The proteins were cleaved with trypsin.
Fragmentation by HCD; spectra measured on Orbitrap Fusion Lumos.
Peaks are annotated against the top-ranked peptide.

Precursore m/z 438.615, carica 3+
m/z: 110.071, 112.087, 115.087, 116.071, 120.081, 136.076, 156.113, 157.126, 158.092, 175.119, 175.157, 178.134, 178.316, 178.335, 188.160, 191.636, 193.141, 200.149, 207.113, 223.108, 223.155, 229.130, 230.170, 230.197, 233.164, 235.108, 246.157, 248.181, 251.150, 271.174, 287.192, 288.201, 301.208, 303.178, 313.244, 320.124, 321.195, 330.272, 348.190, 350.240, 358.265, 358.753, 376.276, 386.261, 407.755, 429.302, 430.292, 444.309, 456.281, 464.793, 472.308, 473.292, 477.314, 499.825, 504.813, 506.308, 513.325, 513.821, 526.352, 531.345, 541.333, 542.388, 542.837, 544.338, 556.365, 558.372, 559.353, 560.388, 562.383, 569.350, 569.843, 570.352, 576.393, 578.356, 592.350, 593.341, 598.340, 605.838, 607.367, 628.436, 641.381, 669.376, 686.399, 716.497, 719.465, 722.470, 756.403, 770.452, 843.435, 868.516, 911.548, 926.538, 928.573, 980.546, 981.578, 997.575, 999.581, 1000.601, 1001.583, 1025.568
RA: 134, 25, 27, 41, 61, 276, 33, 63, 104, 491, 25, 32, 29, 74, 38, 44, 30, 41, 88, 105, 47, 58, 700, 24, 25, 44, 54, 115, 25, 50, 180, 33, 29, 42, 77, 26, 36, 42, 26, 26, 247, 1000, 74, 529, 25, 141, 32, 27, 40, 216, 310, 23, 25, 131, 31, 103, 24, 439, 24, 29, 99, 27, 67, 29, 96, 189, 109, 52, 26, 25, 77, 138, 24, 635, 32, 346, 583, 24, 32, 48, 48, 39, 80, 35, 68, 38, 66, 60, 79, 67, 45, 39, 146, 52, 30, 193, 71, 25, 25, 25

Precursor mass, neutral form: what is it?
1312.823 Da = 3 × (m/z − 1.00728).

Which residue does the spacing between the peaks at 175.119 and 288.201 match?
Gap: 113.082 | Match: leucine or isoleucine (L/I) | Residue mass: 113.084

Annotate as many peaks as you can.
175.12 -> y1; 288.20 -> y2; 716.50 -> y4; 358.75 -> y4^2; 928.57 -> y6; 464.79 -> y6^2; 287.19 -> b1; 386.26 -> b2; 598.34 -> b4; 669.38 -> b5; 513.82 -> b6^2; 158.09 -> y1-NH3; 271.17 -> y2-NH3; 628.44 -> y3-NH3; 350.24 -> y4-NH3^2; 407.76 -> y5-NH3^2; 911.55 -> y6-NH3; 456.28 -> y6-NH3^2; 504.81 -> b6-H2O^2; 358.27 -> a2; 641.38 -> a5; 542.39 -> int. AK(+229.16)I; 112.09 -> immonium R-NH3; 230.17 -> tag ion

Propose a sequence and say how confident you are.
(+229.16)-GVPDAK(+229.16)IR
How sure: confident, 99%
Runners-up: nothing close

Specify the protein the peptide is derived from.
Ribosomal protein uL16-like (RPL10L, Q96L21), residues 25 to 32; it is shared, with other genes numbering 1.